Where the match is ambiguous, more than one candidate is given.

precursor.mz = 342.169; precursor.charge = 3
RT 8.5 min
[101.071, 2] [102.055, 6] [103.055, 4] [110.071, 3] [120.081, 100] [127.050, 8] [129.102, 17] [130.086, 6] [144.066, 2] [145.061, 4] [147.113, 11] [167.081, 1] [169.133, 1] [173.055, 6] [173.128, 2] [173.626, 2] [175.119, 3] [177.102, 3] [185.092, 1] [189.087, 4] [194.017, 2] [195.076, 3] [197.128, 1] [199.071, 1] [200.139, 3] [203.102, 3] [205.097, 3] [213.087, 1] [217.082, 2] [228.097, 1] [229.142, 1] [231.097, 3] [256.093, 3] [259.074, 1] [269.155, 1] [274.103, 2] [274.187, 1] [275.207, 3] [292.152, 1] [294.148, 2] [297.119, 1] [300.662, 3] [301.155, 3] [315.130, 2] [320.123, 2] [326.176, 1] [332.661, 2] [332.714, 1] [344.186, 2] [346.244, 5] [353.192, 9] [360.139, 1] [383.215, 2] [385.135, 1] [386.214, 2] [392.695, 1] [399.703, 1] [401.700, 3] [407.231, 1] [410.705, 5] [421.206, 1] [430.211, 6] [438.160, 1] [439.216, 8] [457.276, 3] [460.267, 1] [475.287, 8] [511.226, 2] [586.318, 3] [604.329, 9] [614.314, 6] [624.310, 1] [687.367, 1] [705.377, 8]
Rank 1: FGDTEEAKK (confident)
Intensity explained: 77%
Source protein: Alpha-1-antitrypsin (SERPINA1, P01009)
Protein positions: 171-179
Precursor neutral mass: 1023.485 Da
Fragment assignments: 147.113 y1; 275.207 y2; 346.244 y3; 173.626 y3^2; 475.287 y4; 604.329 y5; 705.377 y6; 353.192 y6^2; 410.705 y7^2; 439.216 y8^2; 205.097 b2; 320.123 b3; 129.102 y1-18; 130.086 y1-17; 457.276 y4-18; 229.142 y4-18^2; 586.318 y5-18; 687.367 y6-18; 344.186 y6-18^2; 401.700 y7-18^2; 430.211 y8-18^2; 177.102 a2; 145.061 internal GD-28; 173.055 internal GD; 189.087 internal DT-28; 199.071 internal DT-18; 200.139 internal AK; 203.102 internal TE-28; 213.087 internal TE-18; 217.082 internal DT; 231.097 internal TE; 256.093 internal GDT-18; 274.103 internal GDT; 360.139 internal TEE; 102.055 imm. E; 120.081 imm. F

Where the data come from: The sample under study is from Homo sapiens. Recorded for this sample: material: blood plasma; clinical group: obesity; extract: undepleted plasma digest. The peptide ions were fragmented by HCD.